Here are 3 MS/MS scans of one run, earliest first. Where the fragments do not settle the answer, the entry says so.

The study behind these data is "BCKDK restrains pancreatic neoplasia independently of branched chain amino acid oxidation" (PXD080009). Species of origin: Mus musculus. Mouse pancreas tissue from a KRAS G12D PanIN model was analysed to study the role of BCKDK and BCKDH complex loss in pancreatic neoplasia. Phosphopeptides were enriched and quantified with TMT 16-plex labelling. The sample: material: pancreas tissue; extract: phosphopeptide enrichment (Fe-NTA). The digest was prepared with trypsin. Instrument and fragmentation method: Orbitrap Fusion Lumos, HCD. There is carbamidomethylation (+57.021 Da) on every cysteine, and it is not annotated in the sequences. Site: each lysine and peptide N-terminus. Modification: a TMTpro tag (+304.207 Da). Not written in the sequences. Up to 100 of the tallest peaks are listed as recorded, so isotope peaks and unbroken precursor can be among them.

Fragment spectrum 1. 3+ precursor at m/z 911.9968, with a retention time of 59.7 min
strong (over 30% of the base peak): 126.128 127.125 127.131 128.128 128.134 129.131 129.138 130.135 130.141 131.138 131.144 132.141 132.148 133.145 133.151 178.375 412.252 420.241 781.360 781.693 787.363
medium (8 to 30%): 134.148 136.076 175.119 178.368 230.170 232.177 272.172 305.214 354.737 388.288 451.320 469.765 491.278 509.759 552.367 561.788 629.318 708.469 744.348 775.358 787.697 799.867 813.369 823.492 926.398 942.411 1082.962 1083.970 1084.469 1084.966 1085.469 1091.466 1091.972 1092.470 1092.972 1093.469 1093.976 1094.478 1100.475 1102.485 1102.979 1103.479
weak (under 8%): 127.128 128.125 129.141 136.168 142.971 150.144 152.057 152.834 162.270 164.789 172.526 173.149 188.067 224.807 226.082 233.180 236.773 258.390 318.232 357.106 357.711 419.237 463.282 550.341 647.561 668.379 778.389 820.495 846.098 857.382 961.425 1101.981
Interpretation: DAS[+79.9663]S[+79.9663]DS[+79.9663]EYDS[+79.9663]DDDRTK, tentative, 45% / DASS[+79.9663]DS[+79.9663]EY[+79.9663]DS[+79.9663]DDDRTK, speculative, 15% / DAS[+79.9663]S[+79.9663]DSEY[+79.9663]DS[+79.9663]DDDRTK, speculative, 10% / DAS[+79.9663]SDS[+79.9663]EY[+79.9663]DS[+79.9663]DDDRTK, speculative, 10%
Localization is not certain.
Marked peaks (first sequence): 126.128 reporter ion, 127.125 reporter ion, 127.128 reporter ion, 127.131 reporter ion, 128.125 reporter ion, 128.128 reporter ion, 128.134 reporter ion, 129.131 reporter ion, 129.138 reporter ion, 129.141 reporter ion, 130.135 reporter ion, 130.141 reporter ion, 131.138 reporter ion, 131.144 reporter ion, 132.141 reporter ion, 132.148 reporter ion, 133.145 reporter ion, 133.151 reporter ion, 134.148 reporter ion, 136.076 imm(Y), 305.214 whole tag, 354.737 y3^2, 412.252 y4^2, 420.241 b1, 451.320 y1, 463.282 a2, 469.765 y5^2, 491.278 b2, 552.367 y2, 561.788 y7-H3PO4^2, 708.469 y3, 823.492 y4

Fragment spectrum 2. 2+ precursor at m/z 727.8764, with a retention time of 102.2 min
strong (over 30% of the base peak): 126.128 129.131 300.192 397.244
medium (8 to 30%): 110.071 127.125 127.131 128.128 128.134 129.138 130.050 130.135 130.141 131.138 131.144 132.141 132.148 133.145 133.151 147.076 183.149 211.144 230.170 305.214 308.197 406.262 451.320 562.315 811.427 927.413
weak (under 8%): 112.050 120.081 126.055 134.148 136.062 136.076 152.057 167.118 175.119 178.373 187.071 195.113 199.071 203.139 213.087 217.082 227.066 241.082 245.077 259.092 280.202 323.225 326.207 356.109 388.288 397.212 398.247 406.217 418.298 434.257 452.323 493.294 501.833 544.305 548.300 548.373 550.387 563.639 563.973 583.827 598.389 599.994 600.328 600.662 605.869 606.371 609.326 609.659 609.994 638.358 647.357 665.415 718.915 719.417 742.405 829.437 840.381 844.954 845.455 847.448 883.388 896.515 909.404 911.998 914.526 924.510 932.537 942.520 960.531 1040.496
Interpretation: TSS[+79.9663]PTSLPPLA, firm, 98%
Share of listed intensity explained: 61%
Protein's organism: Mus musculus
Specificity: one end was not made by the enzyme
Residues whose order the peaks leave open: S3-L7, L10-A11
Marked peaks: 126.128 reporter ion, 127.125 reporter ion, 127.131 reporter ion, 128.128 reporter ion, 128.134 reporter ion, 129.131 reporter ion, 129.138 reporter ion, 130.135 reporter ion, 130.141 reporter ion, 131.138 reporter ion, 131.144 reporter ion, 132.141 reporter ion, 132.148 reporter ion, 133.145 reporter ion, 133.151 reporter ion, 134.148 reporter ion, 203.139 y2, 300.192 y3, 305.214 whole tag, 308.197 internal LPP, 397.244 y4, 398.247 y4 iso1, 406.262 b1, 493.294 b2, 562.315 b3-H3PO4, 840.381 b5-H2O, 847.448 b6-H3PO4, 927.413 b6-H2O, 960.531 b7-H3PO4, 1040.496 b7-H2O

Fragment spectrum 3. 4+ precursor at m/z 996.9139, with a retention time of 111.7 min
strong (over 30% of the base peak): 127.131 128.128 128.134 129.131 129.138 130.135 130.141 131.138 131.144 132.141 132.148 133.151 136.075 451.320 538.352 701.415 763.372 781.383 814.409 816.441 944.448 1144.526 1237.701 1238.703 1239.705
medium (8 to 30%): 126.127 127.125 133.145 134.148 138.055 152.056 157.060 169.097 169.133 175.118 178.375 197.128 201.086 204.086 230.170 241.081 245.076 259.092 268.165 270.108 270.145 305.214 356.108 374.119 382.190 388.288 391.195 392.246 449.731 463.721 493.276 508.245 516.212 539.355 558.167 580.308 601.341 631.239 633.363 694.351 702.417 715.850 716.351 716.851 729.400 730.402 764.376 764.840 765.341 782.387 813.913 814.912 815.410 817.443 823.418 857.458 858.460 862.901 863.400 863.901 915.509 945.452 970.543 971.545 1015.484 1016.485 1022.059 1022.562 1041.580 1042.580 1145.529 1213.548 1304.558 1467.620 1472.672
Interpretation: GMSNSYAECYPATM[+15.9949]DDMAVDS[+79.9663]DEEVDYSK, fair, 70% / GMSNSYAECYPAT[+79.9663]MDDM[+15.9949]AVDSDEEVDYSK, speculative, 10% / GMSNSYAECYPAT[+79.9663]M[+15.9949]DDMAVDSDEEVDYSK, speculative, 10%
Localization is not certain.
Protein's organism: Mus musculus
Marked peaks (first sequence): 126.127 reporter ion, 127.125 reporter ion, 127.131 reporter ion, 128.128 reporter ion, 128.134 reporter ion, 129.131 reporter ion, 129.138 reporter ion, 130.135 reporter ion, 130.141 reporter ion, 131.138 reporter ion, 131.144 reporter ion, 132.141 reporter ion, 132.148 reporter ion, 133.145 reporter ion, 133.151 reporter ion, 134.148 reporter ion, 136.075 imm(Y), 270.145 internal PAT, 305.214 whole tag, 356.108 internal DEE-H2O, 374.119 internal DEE, 451.320 y1, 493.276 b2, 538.352 y2, 539.355 y2 iso1, 580.308 b3, 694.351 b4, 701.415 y3, 702.417 y3 iso1, 763.372 b5-H2O, 764.376 b5-H2O iso1, 781.383 b5, 782.387 b5 iso1, 816.441 y4, 817.443 y4 iso1, 915.509 y5, 944.448 b6, 945.452 b6 iso1, 1015.484 b7, 1016.485 b7 iso1, 1144.526 b8, 1145.529 b8 iso1, 1304.558 b9, 1467.620 b10, 1472.672 y10-H3PO4